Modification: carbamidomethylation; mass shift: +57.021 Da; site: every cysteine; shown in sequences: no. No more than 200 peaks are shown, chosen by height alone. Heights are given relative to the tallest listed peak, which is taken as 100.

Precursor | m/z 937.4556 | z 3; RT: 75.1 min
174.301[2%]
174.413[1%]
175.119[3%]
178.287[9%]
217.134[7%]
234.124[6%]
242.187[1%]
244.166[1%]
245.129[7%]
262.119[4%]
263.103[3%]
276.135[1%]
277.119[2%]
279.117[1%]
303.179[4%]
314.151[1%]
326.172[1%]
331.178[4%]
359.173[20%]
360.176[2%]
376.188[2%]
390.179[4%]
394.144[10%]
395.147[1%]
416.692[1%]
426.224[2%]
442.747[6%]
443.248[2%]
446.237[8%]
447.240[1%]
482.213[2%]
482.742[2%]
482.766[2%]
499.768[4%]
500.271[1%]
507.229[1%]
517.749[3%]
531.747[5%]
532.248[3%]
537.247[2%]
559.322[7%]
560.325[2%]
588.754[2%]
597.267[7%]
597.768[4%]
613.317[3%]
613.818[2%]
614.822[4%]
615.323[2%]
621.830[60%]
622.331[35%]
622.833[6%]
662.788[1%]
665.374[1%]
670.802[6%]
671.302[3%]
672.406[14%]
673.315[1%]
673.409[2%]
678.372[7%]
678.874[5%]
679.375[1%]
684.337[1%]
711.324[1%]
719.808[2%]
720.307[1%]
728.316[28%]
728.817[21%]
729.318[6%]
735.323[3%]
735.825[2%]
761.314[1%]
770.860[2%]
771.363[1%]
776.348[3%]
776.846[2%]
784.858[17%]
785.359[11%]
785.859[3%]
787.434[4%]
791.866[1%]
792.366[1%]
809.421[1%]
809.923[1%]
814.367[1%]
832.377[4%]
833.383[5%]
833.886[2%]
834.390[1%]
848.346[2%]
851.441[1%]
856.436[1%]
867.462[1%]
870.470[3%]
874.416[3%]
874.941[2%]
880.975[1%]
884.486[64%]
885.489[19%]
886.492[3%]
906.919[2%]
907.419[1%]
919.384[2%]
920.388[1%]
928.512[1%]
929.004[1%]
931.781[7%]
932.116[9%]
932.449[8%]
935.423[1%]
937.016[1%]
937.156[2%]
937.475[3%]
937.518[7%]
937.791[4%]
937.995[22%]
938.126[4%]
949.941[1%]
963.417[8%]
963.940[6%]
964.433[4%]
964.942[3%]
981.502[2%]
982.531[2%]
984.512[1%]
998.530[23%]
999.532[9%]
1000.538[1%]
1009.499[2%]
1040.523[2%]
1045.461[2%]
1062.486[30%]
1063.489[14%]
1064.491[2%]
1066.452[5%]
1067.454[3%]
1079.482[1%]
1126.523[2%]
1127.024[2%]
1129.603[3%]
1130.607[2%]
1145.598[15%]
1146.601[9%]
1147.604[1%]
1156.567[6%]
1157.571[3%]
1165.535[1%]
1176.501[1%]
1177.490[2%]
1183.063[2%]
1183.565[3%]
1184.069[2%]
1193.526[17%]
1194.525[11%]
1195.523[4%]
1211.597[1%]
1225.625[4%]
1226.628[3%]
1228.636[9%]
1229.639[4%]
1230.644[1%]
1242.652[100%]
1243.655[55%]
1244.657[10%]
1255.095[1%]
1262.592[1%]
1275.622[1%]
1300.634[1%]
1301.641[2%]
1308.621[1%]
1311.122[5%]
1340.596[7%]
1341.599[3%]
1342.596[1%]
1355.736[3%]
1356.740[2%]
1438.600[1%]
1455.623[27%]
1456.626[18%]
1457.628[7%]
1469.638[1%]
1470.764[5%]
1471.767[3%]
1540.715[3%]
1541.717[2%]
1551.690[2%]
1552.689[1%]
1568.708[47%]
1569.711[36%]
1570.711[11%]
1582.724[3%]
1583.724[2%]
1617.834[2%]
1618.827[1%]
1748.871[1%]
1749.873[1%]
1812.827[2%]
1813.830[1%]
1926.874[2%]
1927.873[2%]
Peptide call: NFQFASHMVMFDLPFNPDLLE[Methyl]QR
Posterior probability: 0.90
Calculated monoisotopic mass: 2809.3356 Da
Explained intensity: 85%
Taxon: Escherichia coli
Order taken from the database: N1-F2, A5-H7
Fragment matches: 175.119 [y1] | 217.134 [int. PF-CO] | 234.124 [a2] | 245.129 [int. PF] | 262.119 [b2] | 263.103 [int. FD] | 276.135 [int. FQ] | 279.117 [int. MF] | 303.179 [y2] | 326.172 [int. DLP] | 359.173 [int. PFN] | 360.176 [int. PFN M+1] | 376.188 [int. FDL] | 390.179 [b3] | 394.144 [int. MFD] | 395.147 [int. MFD M+1] | 416.692 [b7(2+)] | 442.747 [y7(2+)] | 443.248 [y7(2+) M+1] | 446.237 [y3] | 447.240 [y3 M+1] | 482.213 [b8(2+)] | 499.768 [y8(2+)] | 500.271 [y8(2+) M+1] | 507.229 [int. MFDL] | 531.747 [b9(2+)] | 532.248 [b9(2+) M+1] | 537.247 [b4] | 559.322 [y4] | 560.325 [y4 M+1] | 588.754 [b10-NH3(2+)] | 597.267 [b10(2+)] | 597.768 [b10(2+) M+1] | 613.317 [y10-NH3(2+)] | 613.818 [y10-NH3(2+) M+1] | 621.830 [y10(2+)] | 622.331 [y10(2+) M+1] | 622.833 [y10(2+) M+2] | 670.802 [b11(2+)] | 671.302 [b11(2+) M+1] | 672.406 [y5] | 673.409 [y5 M+1] | 678.372 [y11(2+)] | 678.874 [y11(2+) M+1] | 679.375 [y11(2+) M+2] | 684.337 [int. PFNPDL] | 719.808 [b12-NH3(2+)] | 720.307 [b12-NH3(2+) M+1] | 728.316 [b12(2+)] | 728.817 [b12(2+) M+1] | 729.318 [b12(2+) M+2] | 776.348 [b13-NH3(2+)] | 776.846 [b13-NH3(2+) M+1] | 784.858 [b13(2+)] | 785.359 [b13(2+) M+1] | 785.859 [b13(2+) M+2] | 787.434 [y6] | 809.421 [y13(2+)] | 809.923 [y13(2+) M+1] | 814.367 [b7-H2O] | 832.377 [b7] | 833.383 [b14(2+)] | 833.886 [b14(2+) M+1] | 834.390 [b14(2+) M+2] | 867.462 [y7-NH3] | 874.941 [y14(2+)] | 884.486 [y7] | 885.489 [y7 M+1] | 886.492 [y7 M+2] | 906.919 [b15(2+)] | 907.419 [b15(2+) M+1] | 931.781 [prec-NH3(3+)] | 932.116 [prec-NH3(3+) M+1] | 932.449 [prec-NH3(3+) M+2] | 935.423 [a8] | 963.417 [b8] | 963.940 [b16(2+)] | 964.433 [b16(2+) M+1] | 964.942 [b16(2+) M+2] | 981.502 [y8-NH3] | 998.530 [y8] | 999.532 [y8 M+1] | 1000.538 [y8 M+2] | 1045.461 [b9-NH3] | 1062.486 [b9] | 1063.489 [b9 M+1] | 1064.491 [b9 M+2] | 1126.523 [b19(2+)] | 1127.024 [b19(2+) M+1] | 1145.598 [y9] | 1146.601 [y9 M+1] | 1147.604 [y9 M+2] | 1165.535 [a10] | 1176.501 [b10-NH3] | 1183.063 [b20(2+)] | 1183.565 [b20(2+) M+1] | 1184.069 [b20(2+) M+2] | 1193.526 [b10] | 1194.525 [b10 M+1] | 1195.523 [b10 M+2] | 1225.625 [y10-NH3] | 1226.628 [y10-NH3 M+1] | 1242.652 [y10] | 1243.655 [y10 M+1] | 1244.657 [y10 M+2] | 1340.596 [b11] | 1341.599 [b11 M+1] | 1342.596 [b11 M+2] | 1355.736 [y11] | 1356.740 [y11 M+1] | 1438.600 [b12-NH3] | 1455.623 [b12] | 1456.626 [b12 M+1] | 1457.628 [b12 M+2] | 1470.764 [y12] | 1471.767 [y12 M+1] | 1540.715 [a13] | 1541.717 [a13 M+1] | 1551.690 [b13-NH3] | 1552.689 [b13-NH3 M+1] | 1568.708 [b13] | 1569.711 [b13 M+1] | 1570.711 [b13 M+2] | 1617.834 [y13] | 1618.827 [y13 M+1] | 1748.871 [y14] | 1749.873 [y14 M+1] | 1812.827 [b15] | 1813.830 [b15 M+1] | 1926.874 [b16] | 1927.873 [b16 M+1]

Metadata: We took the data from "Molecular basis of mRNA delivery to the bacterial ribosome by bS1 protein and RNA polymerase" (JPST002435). Taxonomy: Escherichia coli. The study examines how the 30S ribosomal subunit is recruited to mRNAs by ribosomal protein bS1 and RNA polymerase, combining cryo-EM, single-molecule fluorescence and whole-cell cross-linking mass spectrometry. These runs are peptide size-exclusion fractions of one cross-linked E. coli sample enriched by RNA polymerase (RpoB) pull-down, each injected once or twice. Sample details: fraction: peptide SEC fraction 6. Proteolysis: trypsin. MS2 spectra: HCD, acquired on Orbitrap Fusion Lumos.